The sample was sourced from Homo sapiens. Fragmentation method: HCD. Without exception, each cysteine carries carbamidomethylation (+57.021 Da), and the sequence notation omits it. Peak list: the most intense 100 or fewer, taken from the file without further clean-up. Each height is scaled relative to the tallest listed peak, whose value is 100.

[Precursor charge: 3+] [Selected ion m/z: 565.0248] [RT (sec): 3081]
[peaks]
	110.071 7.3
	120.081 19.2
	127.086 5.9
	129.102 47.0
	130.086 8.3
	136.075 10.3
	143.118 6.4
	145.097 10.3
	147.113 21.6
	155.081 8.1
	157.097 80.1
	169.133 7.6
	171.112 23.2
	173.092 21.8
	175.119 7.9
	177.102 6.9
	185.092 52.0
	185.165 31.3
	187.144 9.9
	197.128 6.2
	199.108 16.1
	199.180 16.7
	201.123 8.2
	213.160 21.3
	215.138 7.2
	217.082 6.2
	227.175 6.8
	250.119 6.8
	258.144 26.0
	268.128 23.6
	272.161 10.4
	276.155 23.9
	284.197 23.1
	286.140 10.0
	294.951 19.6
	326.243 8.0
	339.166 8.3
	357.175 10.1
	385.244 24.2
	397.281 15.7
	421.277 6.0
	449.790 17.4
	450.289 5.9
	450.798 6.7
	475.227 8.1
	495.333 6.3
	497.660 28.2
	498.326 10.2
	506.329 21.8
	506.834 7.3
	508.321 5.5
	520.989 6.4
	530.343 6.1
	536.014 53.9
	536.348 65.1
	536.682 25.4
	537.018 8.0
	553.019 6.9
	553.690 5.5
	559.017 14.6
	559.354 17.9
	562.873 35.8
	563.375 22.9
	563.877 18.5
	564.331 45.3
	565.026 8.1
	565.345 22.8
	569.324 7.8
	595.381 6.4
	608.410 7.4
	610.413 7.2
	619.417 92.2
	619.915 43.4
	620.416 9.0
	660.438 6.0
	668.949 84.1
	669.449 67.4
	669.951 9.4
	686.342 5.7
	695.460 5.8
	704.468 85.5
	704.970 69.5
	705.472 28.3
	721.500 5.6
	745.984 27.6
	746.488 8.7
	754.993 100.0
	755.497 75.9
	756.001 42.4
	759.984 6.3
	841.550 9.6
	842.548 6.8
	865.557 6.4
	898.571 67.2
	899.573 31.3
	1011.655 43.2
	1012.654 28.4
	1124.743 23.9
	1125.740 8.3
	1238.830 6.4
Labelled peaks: 147.113 -> y1 | 276.155 -> y2 | 841.550 -> y7 | 421.277 -> y7²⁺ | 898.571 -> y8 | 449.790 -> y8²⁺ | 1011.655 -> y9 | 506.329 -> y9²⁺ | 1124.743 -> y10 | 562.873 -> y10²⁺ | 619.417 -> y11²⁺ | 668.949 -> y12²⁺ | 704.468 -> y13²⁺ | 754.993 -> y14²⁺ | 536.014 -> y15³⁺ | 185.092 -> b2 | 286.140 -> b3 | 357.175 -> b4 | 569.324 -> b6 | 129.102 -> y1-H2O | 130.086 -> y1-NH3 | 610.413 -> y11-H2O²⁺ | 660.438 -> y12-NH3²⁺ | 695.460 -> y13-H2O²⁺ | 745.984 -> y14-H2O²⁺ | 268.128 -> b3-H2O | 339.166 -> b4-H2O | 157.097 -> a2 | 258.144 -> a3 | 559.017 -> parent-H2O³⁺ | 559.354 -> parent-NH3³⁺ | 565.026 -> parent³⁺ | 127.086 -> internal GP-CO | 143.118 -> internal AV-CO | 145.097 -> internal TA-CO | 155.081 -> internal GP | 171.112 -> internal AV | 173.092 -> internal TA | 185.165 -> internal VL-CO | 199.108 -> internal PT | 199.180 -> internal LI-CO | 213.160 -> internal VL | 227.175 -> internal LI | 272.161 -> internal TAV | 284.197 -> internal AVL | 326.243 -> internal VLI | 385.244 -> internal TAVL | 397.281 -> internal AVLI | 595.381 -> internal PTAVLI | 450.289 -> y8²⁺ isotope | 506.834 -> y9²⁺ isotope | 536.348 -> y15³⁺ isotope | 536.682 -> y15³⁺ 2nd isotope | 537.018 -> y15³⁺ 3rd isotope | 563.375 -> y10²⁺ isotope | 563.877 -> y10²⁺ 2nd isotope | 619.915 -> y11²⁺ isotope | 620.416 -> y11²⁺ 2nd isotope | 669.449 -> y12²⁺ isotope | 669.951 -> y12²⁺ 2nd isotope | 704.970 -> y13²⁺ isotope | 705.472 -> y13²⁺ 2nd isotope | 746.488 -> y14-H2O²⁺ isotope | 755.497 -> y14²⁺ isotope | 756.001 -> y14²⁺ 2nd isotope | 842.548 -> y7 isotope | 899.573 -> y8 isotope | 1012.654 -> y9 isotope | 1125.740 -> y10 isotope
Possible identities: {"SPTAVLILGPKVIKEK": 0.99}
Mods: none
Monoisotopic mass: 1692.0549 Da
Bond coverage: 11 of 15
Source protein: BPI fold-containing family B member 1 (BPIFB1, Q8TDL5)
Residues: 24-39
Neutral mass: 1692.053 Da
Order not fixed by the main ion series: P10-K14